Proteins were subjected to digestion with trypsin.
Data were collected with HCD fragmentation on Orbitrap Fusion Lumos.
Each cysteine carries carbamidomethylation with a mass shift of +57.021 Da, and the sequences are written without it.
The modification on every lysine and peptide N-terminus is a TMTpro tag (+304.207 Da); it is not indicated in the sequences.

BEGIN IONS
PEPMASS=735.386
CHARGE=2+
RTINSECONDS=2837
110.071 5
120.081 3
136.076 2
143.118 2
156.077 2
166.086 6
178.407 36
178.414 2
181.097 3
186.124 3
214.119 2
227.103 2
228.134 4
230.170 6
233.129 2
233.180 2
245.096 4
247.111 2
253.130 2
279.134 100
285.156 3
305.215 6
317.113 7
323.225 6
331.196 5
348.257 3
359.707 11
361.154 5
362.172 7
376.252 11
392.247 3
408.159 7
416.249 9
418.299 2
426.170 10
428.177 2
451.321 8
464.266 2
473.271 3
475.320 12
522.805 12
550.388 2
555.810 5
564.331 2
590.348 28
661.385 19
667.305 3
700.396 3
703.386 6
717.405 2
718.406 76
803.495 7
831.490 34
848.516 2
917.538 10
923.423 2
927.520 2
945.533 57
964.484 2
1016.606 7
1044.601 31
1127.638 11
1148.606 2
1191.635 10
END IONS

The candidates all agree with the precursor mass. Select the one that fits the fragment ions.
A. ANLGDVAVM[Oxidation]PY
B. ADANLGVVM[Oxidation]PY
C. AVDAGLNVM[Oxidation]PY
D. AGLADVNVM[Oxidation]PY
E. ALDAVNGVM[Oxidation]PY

(C)

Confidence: 0.99
Peak annotations: 279.13 = y2; 426.17 = y3; 376.25 = b1; 475.32 = b2; 590.35 = b3; 661.39 = b4; 718.41 = b5; 831.49 = b6; 945.53 = b7; 1044.60 = b8; 1191.64 = b9; 362.17 = y3-CH4SO; 408.16 = y3-H2O; 700.40 = b5-H2O; 927.52 = b7-H2O; 1127.64 = b9-CH4SO; 348.26 = a1; 803.50 = a6; 917.54 = a7; 1016.61 = a8; 703.39 = p-CH4SO(2+); 186.12 = internal NV-CO; 214.12 = internal NV; 228.13 = internal LN; 245.10 = internal M[Oxidation]P; 247.11 = internal VM[Oxidation]; 285.16 = internal GLN; 361.15 = internal NVM[Oxidation]; 136.08 = imm(Y); 305.22 = tag ion